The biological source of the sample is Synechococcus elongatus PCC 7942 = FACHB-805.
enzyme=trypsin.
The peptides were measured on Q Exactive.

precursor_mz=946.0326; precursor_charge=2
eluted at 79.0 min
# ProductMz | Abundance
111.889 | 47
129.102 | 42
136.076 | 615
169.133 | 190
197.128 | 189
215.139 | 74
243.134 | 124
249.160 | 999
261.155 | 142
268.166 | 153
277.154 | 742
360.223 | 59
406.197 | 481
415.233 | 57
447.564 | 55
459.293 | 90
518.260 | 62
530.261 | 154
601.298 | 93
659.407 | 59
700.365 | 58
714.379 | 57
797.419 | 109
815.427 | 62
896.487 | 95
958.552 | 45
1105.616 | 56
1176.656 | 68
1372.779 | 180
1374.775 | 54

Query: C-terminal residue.
Lysine (K).

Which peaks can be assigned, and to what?
261.16 is y2+, 360.22 is y3+, 459.29 is y4+, 659.41 is y6+, 958.55 is y9+, 1105.62 is y10+, 1176.66 is y11+, 1372.78 is y13+, 277.15 is b2+, 406.20 is b3+, 129.10 is y1-H2O+, 249.16 is a2+, 169.13 is internal PV-CO, 197.13 is internal PV, 215.14 is internal LT, 243.13 is internal IE, 268.17 is internal PVA, 415.23 is internal PVAF, 530.26 is internal PVAFD, 601.30 is internal PVAFDA, 136.08 is immonium Y

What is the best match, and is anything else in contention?
  YIELPVAFDALTVVVNK (prob. 0.99)

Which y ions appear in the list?
y2, y3, y4, y6, y9, y10, y11 and y13.